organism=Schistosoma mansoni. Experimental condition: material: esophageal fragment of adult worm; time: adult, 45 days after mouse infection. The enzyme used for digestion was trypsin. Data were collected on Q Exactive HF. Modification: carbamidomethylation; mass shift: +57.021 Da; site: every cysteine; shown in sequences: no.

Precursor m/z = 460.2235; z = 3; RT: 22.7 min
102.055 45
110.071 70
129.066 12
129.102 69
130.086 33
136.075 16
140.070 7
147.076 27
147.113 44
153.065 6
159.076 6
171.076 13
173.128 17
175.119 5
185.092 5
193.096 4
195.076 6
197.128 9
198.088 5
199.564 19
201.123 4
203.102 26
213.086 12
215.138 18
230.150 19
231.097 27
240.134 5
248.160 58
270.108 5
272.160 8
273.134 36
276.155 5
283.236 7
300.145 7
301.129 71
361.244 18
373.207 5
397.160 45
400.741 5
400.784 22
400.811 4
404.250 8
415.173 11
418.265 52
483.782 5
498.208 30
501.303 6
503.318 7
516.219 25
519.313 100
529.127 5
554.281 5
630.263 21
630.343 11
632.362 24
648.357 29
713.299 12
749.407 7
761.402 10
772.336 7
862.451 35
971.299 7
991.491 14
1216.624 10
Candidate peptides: {"HYNTNTETGLTK": "firm, 99%"}
PTMs: none | Formula: C58H91N17O22 | Calculated mass: 1377.6525 Da | Explained intensity: 74% | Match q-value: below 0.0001 | Precursor neutral mass: 1377.649 Da | Order not shown by the fragments: H1-Y2
Peak labels:
102.055 45 immonium E
110.071 70 immonium H
129.066 12 n/a
129.102 69 y1-18
130.086 33 y1-17
136.075 16 immonium Y
140.070 7 n/a
147.076 27 n/a
147.113 44 y1
153.065 6 n/a
159.076 6 TG internal
171.076 13 n/a
173.128 17 n/a
175.119 5 n/a
185.092 5 n/a
193.096 4 n/a
195.076 6 n/a
197.128 9 LT-18 internal
198.088 5 n/a
199.564 19 n/a
201.123 4 y4-17^2
203.102 26 TE-28 internal
213.086 12 TE-18 internal
215.138 18 LT internal
230.150 19 y2-18
231.097 27 TE internal
240.134 5 n/a
248.160 58 y2
270.108 5 n/a
272.160 8 TGL internal
273.134 36 a2
276.155 5 n/a
283.236 7 n/a
300.145 7 n/a
301.129 71 b2
361.244 18 y3
373.207 5 TGLT internal
397.160 45 b3-18
400.741 5 n/a
400.784 22 n/a
400.811 4 n/a
404.250 8 n/a
415.173 11 b3
418.265 52 y4
483.782 5 n/a
498.208 30 b4-18
501.303 6 y5-18
503.318 7 n/a
516.219 25 b4
519.313 100 y5
529.127 5 n/a
554.281 5 n/a
630.263 21 b5
630.343 11 y6-18
632.362 24 n/a
648.357 29 y6
713.299 12 b6-18
749.407 7 y7
761.402 10 n/a
772.336 7 n/a
862.451 35 n/a
971.299 7 n/a
991.491 14 n/a
1216.624 10 n/a
Probably mixed in: SSITETEEVKEK, charge 3, m/z 460.57; its peaks: y2 276.155, y3 404.250, y4 503.318, y5 632.362, y6 761.402, y7 862.451, y8 991.491